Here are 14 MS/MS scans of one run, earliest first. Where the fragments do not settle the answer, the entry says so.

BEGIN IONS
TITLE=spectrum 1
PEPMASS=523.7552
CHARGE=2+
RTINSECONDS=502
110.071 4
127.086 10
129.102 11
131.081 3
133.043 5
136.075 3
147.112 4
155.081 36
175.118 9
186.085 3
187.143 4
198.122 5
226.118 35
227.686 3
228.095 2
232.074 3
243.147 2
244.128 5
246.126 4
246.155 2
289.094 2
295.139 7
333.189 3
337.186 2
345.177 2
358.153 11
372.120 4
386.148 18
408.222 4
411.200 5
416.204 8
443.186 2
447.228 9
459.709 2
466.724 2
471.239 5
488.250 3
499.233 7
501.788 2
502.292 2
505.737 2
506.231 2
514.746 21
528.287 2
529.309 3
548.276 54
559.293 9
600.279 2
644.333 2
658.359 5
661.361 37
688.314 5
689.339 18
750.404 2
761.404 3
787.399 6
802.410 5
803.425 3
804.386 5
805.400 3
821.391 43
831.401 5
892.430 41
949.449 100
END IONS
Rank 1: PGAC(cam)ITNSAR, 99%
Intensity explained: 74%
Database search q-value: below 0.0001
Species: Homo sapiens
Measured neutral mass: 1045.496 Da
Order taken from the database: none
Fragment assignments:
949.45 y_9
548.28 y_5
821.39 y_7
892.43 y_8
661.36 y_6
155.08 b_2
226.12 b_3
514.75 prec-H2O++
386.15 b_4
358.15 a_4
127.09 a_2
447.23 y_4
175.12 y_1
499.23 b_5
411.20 y_7++
133.04 imm. C(cam)
471.24 a_5
198.12 a_3
232.07 int(AC(cam))
333.19 y_3
600.28 b_6
289.09 int(GAC(cam))
246.16 y_2
644.33 y_6-NH3

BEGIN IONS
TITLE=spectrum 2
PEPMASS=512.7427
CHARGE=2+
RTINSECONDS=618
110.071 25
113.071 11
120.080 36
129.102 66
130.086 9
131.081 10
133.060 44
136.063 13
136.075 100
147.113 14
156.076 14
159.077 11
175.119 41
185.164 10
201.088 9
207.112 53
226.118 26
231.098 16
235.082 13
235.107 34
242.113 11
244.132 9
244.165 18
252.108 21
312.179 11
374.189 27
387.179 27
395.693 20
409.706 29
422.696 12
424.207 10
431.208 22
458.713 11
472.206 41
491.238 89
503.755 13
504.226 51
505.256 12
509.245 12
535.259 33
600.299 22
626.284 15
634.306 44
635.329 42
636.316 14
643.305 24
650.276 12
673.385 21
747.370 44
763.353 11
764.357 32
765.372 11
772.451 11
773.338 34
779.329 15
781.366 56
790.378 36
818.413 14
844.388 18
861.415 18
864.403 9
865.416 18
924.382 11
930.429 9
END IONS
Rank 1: YAFK(carb)C(cam)HR, 90%
Intensity explained: 39%
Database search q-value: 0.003
Species: Homo sapiens
Measured neutral mass: 1023.471 Da
Order taken from the database: none
Fragment assignments:
136.08 imm. Y
207.11 a_2
504.23 prec-NH3++
175.12 y_1
472.21 y_3
120.08 imm. F
790.38 y_5
235.11 b_2
535.26 b_4-H2O
387.18 y_5-NH3++
110.07 imm. H
643.31 y_4
431.21 y_6++
395.69 y_5++
844.39 y_6-NH3
861.42 y_6
626.28 y_4-NH3
422.70 y_6-NH3++
312.18 y_2

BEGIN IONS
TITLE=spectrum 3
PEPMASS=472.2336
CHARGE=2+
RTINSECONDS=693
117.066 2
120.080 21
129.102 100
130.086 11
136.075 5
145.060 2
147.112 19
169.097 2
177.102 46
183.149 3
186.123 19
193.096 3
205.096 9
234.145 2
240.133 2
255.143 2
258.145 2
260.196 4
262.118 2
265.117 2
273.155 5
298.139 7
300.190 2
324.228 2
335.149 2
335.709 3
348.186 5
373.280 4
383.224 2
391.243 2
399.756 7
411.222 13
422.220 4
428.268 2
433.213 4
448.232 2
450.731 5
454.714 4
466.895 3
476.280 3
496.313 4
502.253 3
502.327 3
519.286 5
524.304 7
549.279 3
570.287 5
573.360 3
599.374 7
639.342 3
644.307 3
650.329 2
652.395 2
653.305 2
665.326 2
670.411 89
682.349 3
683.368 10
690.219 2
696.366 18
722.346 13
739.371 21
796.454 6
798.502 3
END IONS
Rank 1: GFGYK(carb)NSK, 90%
Intensity explained: 48%
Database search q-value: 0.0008
Species: Homo sapiens
Measured neutral mass: 942.453 Da
Order taken from the database: G1-F2
Fragment assignments:
129.10 y_1-H2O
177.10 a_2
120.08 imm. F
739.37 y_6
147.11 y_1
722.35 y_6-NH3
130.09 y_1-NH3
205.10 b_2
348.19 y_3
519.29 y_4
136.08 imm. Y
682.35 y_5
262.12 b_3
234.15 y_2
665.33 y_5-NH3

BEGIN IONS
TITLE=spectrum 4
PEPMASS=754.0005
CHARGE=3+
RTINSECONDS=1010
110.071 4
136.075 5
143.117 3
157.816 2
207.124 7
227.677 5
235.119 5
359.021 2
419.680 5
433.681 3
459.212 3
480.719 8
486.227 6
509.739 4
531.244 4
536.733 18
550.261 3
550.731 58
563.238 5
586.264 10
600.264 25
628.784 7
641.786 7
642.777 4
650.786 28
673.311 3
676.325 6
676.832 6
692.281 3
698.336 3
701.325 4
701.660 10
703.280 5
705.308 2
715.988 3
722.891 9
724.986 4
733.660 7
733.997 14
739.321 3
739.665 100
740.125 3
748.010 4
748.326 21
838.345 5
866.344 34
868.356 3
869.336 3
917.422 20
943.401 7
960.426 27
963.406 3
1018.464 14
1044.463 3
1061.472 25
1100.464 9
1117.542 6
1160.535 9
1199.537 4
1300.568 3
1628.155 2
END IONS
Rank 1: DRVDC(cam)GYPHVTPK(carb)EC(cam)NNR, 90%
Intensity explained: 53%
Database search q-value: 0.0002
Species: Homo sapiens
Measured neutral mass: 2258.980 Da
Order taken from the database: D1-D4, C5-G6, P12-K13, C15-R18
Fragment assignments:
550.73 b_9++
866.34 b_7
650.79 b_11++
960.43 y_7
1061.47 y_8
600.26 b_10++
748.33 prec-NH3+++
1100.46 b_9
1160.54 y_9
480.72 y_7++
207.12 int(PH-CO)
641.79 b_11-H2O++
943.40 y_7-NH3
486.23 b_4
703.28 b_6
136.08 imm. Y
235.12 int(PH)
838.35 a_7
563.24 y_4
1199.54 b_10
748.01 prec-H2O+++
110.07 imm. H
531.24 y_8++
692.28 y_5
1044.46 y_8-NH3
1300.57 b_11
433.68 b_7++
963.41 b_8

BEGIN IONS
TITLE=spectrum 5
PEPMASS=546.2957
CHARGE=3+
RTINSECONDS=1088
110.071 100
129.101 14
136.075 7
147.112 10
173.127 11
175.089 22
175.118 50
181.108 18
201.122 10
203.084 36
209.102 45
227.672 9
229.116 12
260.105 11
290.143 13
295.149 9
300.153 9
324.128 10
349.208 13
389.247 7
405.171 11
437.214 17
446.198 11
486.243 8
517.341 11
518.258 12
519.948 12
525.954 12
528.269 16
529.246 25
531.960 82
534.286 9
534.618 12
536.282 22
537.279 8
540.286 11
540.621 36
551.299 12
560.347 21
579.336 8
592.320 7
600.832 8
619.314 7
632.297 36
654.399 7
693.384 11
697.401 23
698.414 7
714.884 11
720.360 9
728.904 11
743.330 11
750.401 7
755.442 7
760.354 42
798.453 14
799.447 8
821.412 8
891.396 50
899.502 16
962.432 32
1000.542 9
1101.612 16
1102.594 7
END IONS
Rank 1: HADIVTTTTHK(carb)TLR, 90%
Intensity explained: 47%
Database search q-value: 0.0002
Species: Homo sapiens
Measured neutral mass: 1635.865 Da
Order taken from the database: T12-L13
Fragment assignments:
110.07 imm. H
175.12 y_1
209.10 b_2
540.62 prec-NH3+++
697.40 y_5
536.28 b_5
560.35 y_4
181.11 a_2
437.21 b_4
899.50 y_7
1101.61 y_9
798.45 y_6
349.21 y_5++
551.30 y_9++
229.12 int(DI)
714.88 y_12++
173.13 int(VT-CO)
540.29 prec-H2O+++
324.13 b_3
201.12 int(VT)
300.15 int(ADI)
1000.54 y_8
720.36 b_7-H2O
821.41 b_8-H2O
600.83 y_10++
389.25 y_3
619.31 b_6-H2O
750.40 y_13++
592.32 y_10-NH3++

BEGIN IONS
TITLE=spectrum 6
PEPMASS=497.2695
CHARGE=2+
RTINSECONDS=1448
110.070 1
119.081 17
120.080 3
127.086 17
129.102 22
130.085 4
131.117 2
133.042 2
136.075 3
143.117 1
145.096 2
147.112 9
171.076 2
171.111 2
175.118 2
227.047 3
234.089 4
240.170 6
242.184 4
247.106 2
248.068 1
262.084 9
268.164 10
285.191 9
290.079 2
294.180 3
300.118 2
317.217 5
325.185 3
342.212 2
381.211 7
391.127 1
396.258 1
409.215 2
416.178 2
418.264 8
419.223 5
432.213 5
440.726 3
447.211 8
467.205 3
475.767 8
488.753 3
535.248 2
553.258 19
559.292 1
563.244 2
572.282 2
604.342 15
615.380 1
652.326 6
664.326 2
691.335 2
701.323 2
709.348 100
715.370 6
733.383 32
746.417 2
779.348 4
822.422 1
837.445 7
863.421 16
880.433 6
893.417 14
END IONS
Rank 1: LK(carb)GVGDSFK, 85%
Intensity explained: 51%
Species: Homo sapiens
Measured neutral mass: 992.524 Da
Order taken from the database: G5-D6
Fragment assignments:
709.35 y_7
129.10 y_1-H2O
553.26 y_5
863.42 y_8-NH3
268.16 b_2-NH3
147.11 y_1
285.19 b_2
381.21 y_3
652.33 y_6
432.21 y_8-NH3++
130.09 y_1-NH3
488.75 prec-NH3++
294.18 y_2
325.19 b_3-NH3
440.73 y_8++
120.08 imm. F
691.34 y_7-H2O
535.25 y_5-H2O
342.21 b_3

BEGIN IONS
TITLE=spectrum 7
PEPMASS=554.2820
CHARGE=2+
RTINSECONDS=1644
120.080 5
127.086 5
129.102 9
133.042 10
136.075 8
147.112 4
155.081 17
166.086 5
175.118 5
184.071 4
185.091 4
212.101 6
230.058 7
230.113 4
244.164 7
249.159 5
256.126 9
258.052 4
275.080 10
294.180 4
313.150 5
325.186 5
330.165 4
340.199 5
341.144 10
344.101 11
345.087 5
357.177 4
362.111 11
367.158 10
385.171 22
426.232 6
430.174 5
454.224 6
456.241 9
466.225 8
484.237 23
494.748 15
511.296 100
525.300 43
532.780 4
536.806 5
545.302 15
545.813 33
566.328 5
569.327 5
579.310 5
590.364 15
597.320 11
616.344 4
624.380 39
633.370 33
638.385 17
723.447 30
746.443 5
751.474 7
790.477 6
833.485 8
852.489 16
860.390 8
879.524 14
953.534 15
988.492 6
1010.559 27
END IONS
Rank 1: C(cam)NSLPAK(carb)FK, 40%
Measured neutral mass: 1106.549 Da
Fragment assignments:
633.37 y_5
344.10 b_3-H2O
362.11 b_3
133.04 a_1
275.08 b_2
129.10 y_1-H2O
833.49 y_7
120.08 imm. F
345.09 b_3-NH3
147.11 y_1
258.05 b_2-NH3
616.34 y_5-NH3
294.18 y_2

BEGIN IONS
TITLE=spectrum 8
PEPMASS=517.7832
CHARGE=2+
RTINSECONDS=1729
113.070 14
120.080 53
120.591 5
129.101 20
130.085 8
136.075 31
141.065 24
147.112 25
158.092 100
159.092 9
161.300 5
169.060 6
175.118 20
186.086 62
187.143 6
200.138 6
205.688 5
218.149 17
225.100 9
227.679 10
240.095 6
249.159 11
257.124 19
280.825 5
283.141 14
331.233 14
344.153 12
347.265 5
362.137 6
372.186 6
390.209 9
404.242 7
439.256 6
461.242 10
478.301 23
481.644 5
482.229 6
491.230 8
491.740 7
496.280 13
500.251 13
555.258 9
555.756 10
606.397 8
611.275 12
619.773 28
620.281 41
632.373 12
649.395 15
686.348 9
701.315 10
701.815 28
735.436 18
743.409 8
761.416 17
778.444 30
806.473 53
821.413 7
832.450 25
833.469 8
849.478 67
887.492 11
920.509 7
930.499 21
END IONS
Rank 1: NAAEK(carb)FLAK, 90%
Intensity explained: 50%
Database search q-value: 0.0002
Species: Homo sapiens
Measured neutral mass: 1033.552 Da
Order taken from the database: none
Fragment assignments:
158.09 a_2
849.48 y_7
186.09 b_2
120.08 imm. F
778.44 y_6
832.45 y_7-NH3
147.11 y_1
478.30 y_4
129.10 y_1-H2O
257.12 b_3
218.15 y_2
761.42 y_6-NH3
649.40 y_5
331.23 y_3
344.15 b_6-NH3++
632.37 y_5-NH3
130.09 y_1-NH3
920.51 y_8
240.10 b_3-NH3
169.06 b_2-NH3
200.14 y_2-H2O
372.19 int(AEK(carb))

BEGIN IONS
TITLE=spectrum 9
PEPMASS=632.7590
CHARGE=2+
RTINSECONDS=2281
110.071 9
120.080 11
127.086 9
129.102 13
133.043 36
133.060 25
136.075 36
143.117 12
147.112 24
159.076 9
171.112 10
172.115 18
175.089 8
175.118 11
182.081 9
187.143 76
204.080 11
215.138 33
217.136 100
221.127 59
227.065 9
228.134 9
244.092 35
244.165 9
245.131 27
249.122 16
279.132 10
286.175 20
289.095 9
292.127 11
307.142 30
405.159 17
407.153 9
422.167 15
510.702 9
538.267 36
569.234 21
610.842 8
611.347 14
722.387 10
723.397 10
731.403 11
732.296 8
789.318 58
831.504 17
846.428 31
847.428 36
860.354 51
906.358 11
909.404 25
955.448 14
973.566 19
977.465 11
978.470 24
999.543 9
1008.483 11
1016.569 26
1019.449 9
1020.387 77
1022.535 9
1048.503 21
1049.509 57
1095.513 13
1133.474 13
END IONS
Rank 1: MLC(cam)AGYFDC(cam)K, 99%
Intensity explained: 40%
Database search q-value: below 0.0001
Species: Homo sapiens
Measured neutral mass: 1263.503 Da
Peptide ends: one end was not made by the enzyme
Order taken from the database: none
Fragment assignments:
217.14 a_2
1020.39 y_8
789.32 y_6
860.35 y_7
133.04 imm. C(cam)
136.08 imm. Y
307.14 y_2
245.13 b_2
147.11 y_1
569.23 y_4
405.16 b_3
422.17 y_3
129.10 y_1-H2O
1133.47 y_9
292.13 int(AGY)
120.08 imm. F
289.10 int(C(cam)AG)
510.70 y_8++
732.30 y_5

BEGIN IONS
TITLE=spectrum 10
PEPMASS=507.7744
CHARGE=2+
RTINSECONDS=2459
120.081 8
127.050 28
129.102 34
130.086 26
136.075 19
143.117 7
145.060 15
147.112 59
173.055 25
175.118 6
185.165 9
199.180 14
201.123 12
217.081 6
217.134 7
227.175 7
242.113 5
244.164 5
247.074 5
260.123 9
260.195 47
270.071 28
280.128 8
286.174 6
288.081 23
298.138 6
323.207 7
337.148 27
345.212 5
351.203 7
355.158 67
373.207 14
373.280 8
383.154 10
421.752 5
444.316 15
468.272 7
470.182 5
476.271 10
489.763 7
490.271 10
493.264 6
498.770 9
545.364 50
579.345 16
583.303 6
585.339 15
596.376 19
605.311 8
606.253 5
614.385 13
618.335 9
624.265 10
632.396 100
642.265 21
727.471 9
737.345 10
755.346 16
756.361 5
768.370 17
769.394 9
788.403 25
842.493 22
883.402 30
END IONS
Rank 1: GDDLS(-h2o)TAILK, 50%; alternatively GDD(-h2o)LSTAILK, 20%; alternatively GDDLST(-h2o)AILK, 5%
The peaks do not settle the modification site.
Measured neutral mass: 1013.534 Da
Fragment assignments, taking the likeliest candidate:
147.11 y_1
545.36 y_5
260.20 y_2
129.10 y_1-H2O
270.07 b_3-H2O
130.09 y_1-NH3
173.06 b_2
288.08 b_3
842.49 y_8
642.27 b_7
596.38 y_6-H2O
755.35 b_8
145.06 a_2
444.32 y_4
199.18 int(IL-CO)
614.39 y_6
383.15 b_4-H2O
737.35 b_8-H2O
624.27 b_7-H2O
727.47 y_7
498.77 prec-H2O++
373.28 y_3
280.13 int(DLS(-h2o)-H2O)
227.18 int(IL)
298.14 int(DLS(-h2o))
286.17 int(TAI)
421.75 y_8++
242.11 int(S(-h2o)TA)
470.18 b_5

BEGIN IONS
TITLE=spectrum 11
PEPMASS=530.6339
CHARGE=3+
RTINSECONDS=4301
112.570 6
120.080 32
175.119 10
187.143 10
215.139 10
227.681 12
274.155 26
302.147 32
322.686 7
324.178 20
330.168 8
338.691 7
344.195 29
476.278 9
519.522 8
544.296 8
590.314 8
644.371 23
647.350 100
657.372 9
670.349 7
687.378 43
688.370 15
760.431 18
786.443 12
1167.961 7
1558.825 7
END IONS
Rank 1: LTLDTIFVPNTGK(carb)K, 85%
Intensity explained: 40%
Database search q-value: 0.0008
Species: Homo sapiens
Measured neutral mass: 1588.880 Da
Order taken from the database: L1-T2, L3-T5, T11-K14
Fragment assignments:
687.38 y_6
120.08 imm. F
344.20 y_6++
688.37 y_12++
786.44 y_7
215.14 b_2
187.14 a_2
657.37 b_6
476.28 y_4
590.31 y_5
544.30 b_5
670.35 y_6-NH3

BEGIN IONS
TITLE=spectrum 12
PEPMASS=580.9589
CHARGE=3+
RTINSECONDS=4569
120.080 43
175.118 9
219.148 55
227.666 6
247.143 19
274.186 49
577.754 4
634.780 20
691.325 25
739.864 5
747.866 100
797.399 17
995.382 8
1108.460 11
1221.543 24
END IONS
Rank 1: FVLINWTGEGVNDVR with a sodium ion in place of a proton (+21.982 Da); the site is not settled, 90%
Species: Homo sapiens
Measured neutral mass: 1739.855 Da
Fragment assignments:
747.87 y_13++
219.15 a_2
274.19 y_2
120.08 imm. F
691.33 y_12++
634.78 y_11++
247.14 b_2
797.40 y_14++
175.12 y_1

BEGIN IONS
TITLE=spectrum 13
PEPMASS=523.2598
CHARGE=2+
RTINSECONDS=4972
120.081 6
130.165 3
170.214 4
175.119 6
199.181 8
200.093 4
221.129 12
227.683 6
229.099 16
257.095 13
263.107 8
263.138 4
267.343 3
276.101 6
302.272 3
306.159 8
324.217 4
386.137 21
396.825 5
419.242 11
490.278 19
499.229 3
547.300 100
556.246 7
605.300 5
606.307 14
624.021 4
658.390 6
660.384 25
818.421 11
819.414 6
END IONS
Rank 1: C(pyrocam)LEIGALMR, 75%
Measured neutral mass: 1044.505 Da
Fragment assignments:
547.30 y_5
660.38 y_6
386.14 b_3
490.28 y_4
229.10 a_2
257.10 b_2
419.24 y_3
306.16 y_2
556.25 b_5
175.12 y_1

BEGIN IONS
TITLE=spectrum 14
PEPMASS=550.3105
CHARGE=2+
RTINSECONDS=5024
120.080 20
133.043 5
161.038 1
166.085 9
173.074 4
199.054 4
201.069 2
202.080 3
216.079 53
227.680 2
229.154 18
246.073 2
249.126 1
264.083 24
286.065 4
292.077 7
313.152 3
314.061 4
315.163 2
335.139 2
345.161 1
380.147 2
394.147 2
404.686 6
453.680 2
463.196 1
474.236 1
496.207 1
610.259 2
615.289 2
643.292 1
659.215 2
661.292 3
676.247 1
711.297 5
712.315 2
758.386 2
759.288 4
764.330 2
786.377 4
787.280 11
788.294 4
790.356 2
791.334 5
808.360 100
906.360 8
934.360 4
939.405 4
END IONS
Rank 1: SNLVGMGVIPL, 40%
Measured neutral mass: 1098.606 Da
Fragment assignments:
229.15 y_2
202.08 b_2
315.16 b_3
758.39 b_8

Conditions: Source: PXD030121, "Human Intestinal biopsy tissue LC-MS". organism=Homo sapiens. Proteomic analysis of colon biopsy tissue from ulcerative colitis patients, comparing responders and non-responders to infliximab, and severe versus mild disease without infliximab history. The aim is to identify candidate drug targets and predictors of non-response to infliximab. Biopsy ground in liquid nitrogen, TCA/acetone precipitation, urea solubilisation, reduction/alkylation, trypsin digestion; EASY-nLC 1200 nanoflow LC, Orbitrap Exploris 480, label-free. Experimental condition: material: colon biopsy tissue; clinical group: severe ulcerative colitis; treatment: none (no infliximab history). Proteins were proteolysed with trypsin. The peptide ions were fragmented by HCD; the mass spectrometer was Orbitrap Exploris 480.